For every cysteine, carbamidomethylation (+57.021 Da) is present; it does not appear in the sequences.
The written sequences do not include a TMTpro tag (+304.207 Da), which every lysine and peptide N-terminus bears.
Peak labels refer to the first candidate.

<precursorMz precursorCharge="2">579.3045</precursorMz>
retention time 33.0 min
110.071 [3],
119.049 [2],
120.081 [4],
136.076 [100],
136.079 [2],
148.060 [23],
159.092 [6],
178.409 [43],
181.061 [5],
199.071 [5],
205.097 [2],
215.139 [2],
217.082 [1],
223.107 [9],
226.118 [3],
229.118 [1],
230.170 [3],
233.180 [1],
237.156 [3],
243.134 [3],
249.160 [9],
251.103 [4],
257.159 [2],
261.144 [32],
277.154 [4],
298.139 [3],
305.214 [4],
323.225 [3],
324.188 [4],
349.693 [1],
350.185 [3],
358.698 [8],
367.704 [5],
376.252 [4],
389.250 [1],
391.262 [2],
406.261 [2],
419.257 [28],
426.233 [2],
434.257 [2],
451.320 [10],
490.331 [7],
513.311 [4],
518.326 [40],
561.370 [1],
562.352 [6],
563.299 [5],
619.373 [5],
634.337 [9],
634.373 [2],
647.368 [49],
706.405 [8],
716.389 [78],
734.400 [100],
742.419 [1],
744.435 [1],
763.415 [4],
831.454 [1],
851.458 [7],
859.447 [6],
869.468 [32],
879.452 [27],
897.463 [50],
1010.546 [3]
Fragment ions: y1 (148.060); y2 (261.144); b1 (419.257); b2 (518.326); b3 (647.368); b4 (734.400); b5 (897.463); b6 (1010.546); y2-H2O (243.134); b4-H2O (716.389); b5-H2O (879.452); a1 (391.262); a2 (490.331); a3 (619.373); a4 (706.405); a5 (869.468); internal-ES-H2O (199.071); internal-ES (217.082); internal-SY-CO (223.107); internal-VE (229.118); internal-YL-CO (249.160); internal-SY (251.103); internal-YL (277.154); imm. Y (136.076); tag ion (305.214)
Candidate: NVESYLE [99%]
Modified residues: only the fixed ones | Calculated mass: 1156.5937 Da | Backbone bonds with an ion: 6 of 6 | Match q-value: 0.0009 | Measured neutral mass: 1156.594 Da | Residues whose order the peaks leave open: none

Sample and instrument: Species sampled: Homo sapiens. Proteins were subjected to digestion with trypsin. Spectra were acquired by HCD fragmentation; the instrument was Orbitrap Fusion Lumos.